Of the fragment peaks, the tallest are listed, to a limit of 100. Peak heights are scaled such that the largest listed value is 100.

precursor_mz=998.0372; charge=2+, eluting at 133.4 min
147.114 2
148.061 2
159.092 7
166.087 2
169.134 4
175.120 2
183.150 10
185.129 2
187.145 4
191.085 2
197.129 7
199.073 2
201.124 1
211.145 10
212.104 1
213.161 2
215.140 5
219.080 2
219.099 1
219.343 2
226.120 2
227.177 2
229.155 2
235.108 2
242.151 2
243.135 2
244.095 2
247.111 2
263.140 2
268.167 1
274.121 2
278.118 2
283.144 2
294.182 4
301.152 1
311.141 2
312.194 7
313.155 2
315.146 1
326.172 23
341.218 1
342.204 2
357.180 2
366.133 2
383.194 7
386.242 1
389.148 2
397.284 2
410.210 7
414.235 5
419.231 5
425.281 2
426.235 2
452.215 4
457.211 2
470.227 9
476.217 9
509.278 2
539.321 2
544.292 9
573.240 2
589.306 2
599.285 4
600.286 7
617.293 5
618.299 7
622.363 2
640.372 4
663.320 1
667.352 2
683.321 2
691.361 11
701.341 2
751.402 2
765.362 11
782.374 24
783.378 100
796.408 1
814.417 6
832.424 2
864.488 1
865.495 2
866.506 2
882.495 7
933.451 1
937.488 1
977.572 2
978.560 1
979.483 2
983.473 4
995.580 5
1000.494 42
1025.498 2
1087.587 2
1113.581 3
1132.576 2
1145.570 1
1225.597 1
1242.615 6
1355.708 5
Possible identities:
* LPTLNTIEIPPDFPNWK | 0.99
Modified residues: none | Chemical formula: C95H143N21O26 | Calculated monoisotopic mass: 1994.0513 Da | Protein match: Alanine--glyoxylate aminotransferase (NEMVEDRAFT_v1g112567, A7SBV0) | Residues: 317-333 | Organism: Nematostella vectensis
Assigned peaks: {"y1": 147.11, "y4": 544.29, "y5": 691.36, "y8": 1000.49, "y9": 1113.58, "y10": 1242.62, "y11": 1355.71, "b2": 211.15, "b3": 312.19, "b4": 425.28, "b5": 539.32, "b6": 640.37, "b8": 882.50, "b9": 995.58, "y8-NH3": 983.47, "y10-NH3": 1225.60, "b3-H2O": 294.18, "b6-H2O": 622.36, "b8-H2O": 864.49, "b9-H2O": 977.57, "b9-NH3": 978.56, "a2": 183.15, "a4": 397.28, "internal PTLN": 426.24, "internal PPDF": 457.21, "W immonium": 159.09}

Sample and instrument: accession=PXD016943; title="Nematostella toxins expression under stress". Sampled organism(s): Nematostella vectensis. The study asks how abiotic stress affects venom (toxin) production in the sea anemone Nematostella vectensis from populations along a latitudinal cline. For proteomics, female polyps from a Massachusetts and a North Carolina population were exposed to a combined stress (heat, salinity, UV) or kept at control conditions, and their proteomes were compared by label-free quantification, with control and stress samples run in pairs and technical triplicates. Experimental condition: material: whole polyps (3 females pooled); strain: North Carolina population; treatment: control (20 °C, normal conditions). Enzymatic digestion was performed using trypsin. Spectra from Q Exactive, fragmentation method HCD.